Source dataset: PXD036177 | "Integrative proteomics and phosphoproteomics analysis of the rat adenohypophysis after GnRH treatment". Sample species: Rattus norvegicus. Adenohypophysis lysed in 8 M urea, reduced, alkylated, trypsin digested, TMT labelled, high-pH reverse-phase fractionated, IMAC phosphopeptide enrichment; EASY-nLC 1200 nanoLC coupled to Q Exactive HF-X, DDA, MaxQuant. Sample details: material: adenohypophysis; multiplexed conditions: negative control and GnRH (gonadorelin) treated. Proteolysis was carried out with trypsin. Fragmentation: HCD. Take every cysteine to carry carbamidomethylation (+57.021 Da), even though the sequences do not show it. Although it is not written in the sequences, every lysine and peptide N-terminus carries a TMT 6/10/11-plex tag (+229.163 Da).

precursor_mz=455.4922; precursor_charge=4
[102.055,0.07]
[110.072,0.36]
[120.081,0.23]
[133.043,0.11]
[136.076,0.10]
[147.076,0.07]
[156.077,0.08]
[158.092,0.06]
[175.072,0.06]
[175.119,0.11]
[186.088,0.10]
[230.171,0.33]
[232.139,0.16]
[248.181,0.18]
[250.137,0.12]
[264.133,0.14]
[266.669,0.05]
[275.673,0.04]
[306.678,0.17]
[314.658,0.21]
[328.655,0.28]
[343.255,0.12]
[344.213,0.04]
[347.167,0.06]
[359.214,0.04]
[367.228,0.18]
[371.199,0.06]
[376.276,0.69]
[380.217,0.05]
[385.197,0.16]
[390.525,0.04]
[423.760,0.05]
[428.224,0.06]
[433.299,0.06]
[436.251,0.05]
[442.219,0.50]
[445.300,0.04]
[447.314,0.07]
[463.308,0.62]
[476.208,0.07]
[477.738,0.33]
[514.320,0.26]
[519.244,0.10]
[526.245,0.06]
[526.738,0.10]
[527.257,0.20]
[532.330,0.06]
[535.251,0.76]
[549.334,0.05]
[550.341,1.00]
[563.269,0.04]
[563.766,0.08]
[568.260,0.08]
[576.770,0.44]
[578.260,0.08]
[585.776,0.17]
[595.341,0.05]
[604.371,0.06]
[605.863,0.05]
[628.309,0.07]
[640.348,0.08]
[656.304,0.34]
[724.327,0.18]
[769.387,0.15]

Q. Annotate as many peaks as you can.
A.
- y1 +K, 376.276
- y2 +S, 463.308
- y3 +S, 550.341
- y3(2+), 275.673
- b1 +E, 359.214
- b2 +C, 519.244
- b3 +H, 656.304
- b3(2+), 328.655
- b4 +L, 769.387
- b4(2+), 385.197
- b5(2+) +N, 442.219
- b6(2+) +A, 477.738
- b7(2+) +D, 535.251
- b8(2+) +T, 585.776
- y2-H2O, 445.300
- y3-H2O, 532.330
- y3-H2O(2+), 266.669
- b7-H2O(2+), 526.245
- b7-NH3(2+), 526.738
- b8-H2O(2+), 576.770
- a3, 628.309
- int SS-CO, 147.076
- int NA-CO, 158.092
- int SS, 175.072
- int NA, 186.088
- imm. E, 102.055
- imm. H, 110.072
- imm. C(cam), 133.043
- cleaved tag, 230.171

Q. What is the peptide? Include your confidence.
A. ECHLNADTVSSK (near certain)
Probably mixed in: HCIFTEDGR/3 at m/z 455.23, with y1 175.119, y2 232.139, y3 347.167, y4 476.208, b2 527.257, b3 640.348, y6 724.327